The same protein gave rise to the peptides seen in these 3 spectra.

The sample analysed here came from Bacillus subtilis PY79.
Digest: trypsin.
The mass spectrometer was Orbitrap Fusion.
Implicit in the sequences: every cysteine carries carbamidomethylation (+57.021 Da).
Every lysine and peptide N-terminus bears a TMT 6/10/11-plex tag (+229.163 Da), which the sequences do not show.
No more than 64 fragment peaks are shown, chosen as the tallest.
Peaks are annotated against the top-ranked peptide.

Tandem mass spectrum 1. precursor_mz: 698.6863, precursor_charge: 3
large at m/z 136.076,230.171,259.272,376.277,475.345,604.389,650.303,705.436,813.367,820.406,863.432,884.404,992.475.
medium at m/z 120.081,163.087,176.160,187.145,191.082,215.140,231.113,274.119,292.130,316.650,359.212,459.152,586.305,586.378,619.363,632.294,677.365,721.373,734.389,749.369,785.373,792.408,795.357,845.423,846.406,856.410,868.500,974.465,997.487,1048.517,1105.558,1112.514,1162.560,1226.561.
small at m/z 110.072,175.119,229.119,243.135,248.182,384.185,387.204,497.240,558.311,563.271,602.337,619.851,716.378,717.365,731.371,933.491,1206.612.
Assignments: 136.076 imm(Y), 229.119 int. LD, 230.171 intact tag, 359.212 b1, 376.277 y1, 475.345 y2, 563.271 b3, 586.305 b4-CH4SO, 586.378 y3-H2O, 604.389 y3, 632.294 b4-H2O, 650.303 b4, 705.436 y4, 749.369 b5-CH4SO, 785.373 a5, 795.357 b5-H2O, 813.367 b5, 820.406 b6-CH4SO, 856.410 a6, 868.500 y5, 884.404 b6, 933.491 b7-CH4SO, 997.487 b7, 1048.517 b8-CH4SO, 1112.514 b8, 1162.560 b9-CH4SO, 1226.561 b9
Matches:
1. EM[Oxidation]GSYALDNYTEVK	almost certain, 99%

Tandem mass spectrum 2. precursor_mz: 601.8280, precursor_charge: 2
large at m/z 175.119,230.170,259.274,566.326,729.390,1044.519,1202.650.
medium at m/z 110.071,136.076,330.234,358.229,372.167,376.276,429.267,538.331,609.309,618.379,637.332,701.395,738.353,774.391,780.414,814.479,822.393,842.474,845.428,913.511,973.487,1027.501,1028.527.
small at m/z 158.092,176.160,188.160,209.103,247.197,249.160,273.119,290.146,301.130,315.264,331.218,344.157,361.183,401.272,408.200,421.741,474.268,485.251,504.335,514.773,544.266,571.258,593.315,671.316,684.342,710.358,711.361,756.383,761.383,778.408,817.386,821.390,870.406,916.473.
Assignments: 110.071 imm(H), 136.076 imm(Y), 158.092 y1-NH3, 175.119 y1, 209.103 int. AH, 230.170 intact tag, 273.119 y2-NH3, 290.146 y2, 301.130 int. HY, 330.234 a1, 344.157 y3-NH3, 358.229 b1, 361.183 y3, 372.167 int. AHY, 401.272 a2, 421.741 b5++, 429.267 b2, 474.268 y4, 485.251 int. AHYI, 514.773 b7++, 538.331 a3, 566.326 b3, 593.315 p-NH3++, 637.332 y5, 701.395 a4, 729.390 b4, 756.383 y6-H2O, 774.391 y6, 814.479 a5, 842.474 b5, 845.428 y7, 913.511 b6, 1202.650 p
Matches:
1. QAHYIADR	almost certain, 99%
Probable co-eluting peptide: TYDEM[Oxidation]HCNQK [z=3] - 376.276 y1, 504.335 y2, 609.309 b3, 618.379 y3, 738.353 b4, 778.408 y4

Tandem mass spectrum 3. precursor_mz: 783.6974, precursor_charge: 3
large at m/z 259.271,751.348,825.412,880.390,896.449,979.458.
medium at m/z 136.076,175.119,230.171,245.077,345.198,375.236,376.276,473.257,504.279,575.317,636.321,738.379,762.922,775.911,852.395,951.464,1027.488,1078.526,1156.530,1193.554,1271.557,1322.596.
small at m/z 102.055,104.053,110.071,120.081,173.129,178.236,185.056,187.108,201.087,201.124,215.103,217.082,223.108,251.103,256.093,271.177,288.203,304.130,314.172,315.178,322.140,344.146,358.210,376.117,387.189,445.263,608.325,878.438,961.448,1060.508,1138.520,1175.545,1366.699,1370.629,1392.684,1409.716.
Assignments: 102.055 imm(E), 104.053 imm(M), 136.076 imm(Y), 173.129 int. SL-CO, 175.119 y1, 187.108 int. VD-CO, 201.087 int. AE, 201.124 int. SL, 215.103 int. VD, 217.082 int. ES, 223.108 int. SY-CO, 230.171 intact tag, 245.077 int. DE, 251.103 int. SY, 271.177 y2-NH3, 288.203 y2, 304.130 int. ASY-H2O, 314.172 int. VVD, 322.140 int. ASY, 344.146 int. DEV, 345.198 b1, 358.210 y3-NH3, 375.236 y3, 376.117 int. DEM, 445.263 a2, 473.257 b2, 504.279 y4, 575.317 y5, 608.325 a3, 636.321 b3, 738.379 y6, 751.348 b4, 825.412 y7, 852.395 a5, 878.438 y8-H2O, 880.390 b5, 896.449 y8, 951.464 a6, 961.448 b6-H2O, 979.458 b6, 1027.488 y9, 1060.508 b7-H2O, 1078.526 b7, 1138.520 y10-H2O, 1156.530 y10, 1175.545 b8-H2O, 1193.554 b8, 1271.557 y11, 1322.596 b9, 1370.629 y12
Matches:
1. DQYDEVVDEMASYAESLR	almost certain, 99%

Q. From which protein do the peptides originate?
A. Putative aldehyde dehydrogenase DhaS (dhaS, O34660).

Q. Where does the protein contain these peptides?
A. DQYDEVVDEMASYAESLR (311-328), QAHYIADR (436-443), EMGSYALDNYTEVK (474-487).

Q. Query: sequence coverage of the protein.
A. 40 of its 495 residues (8%).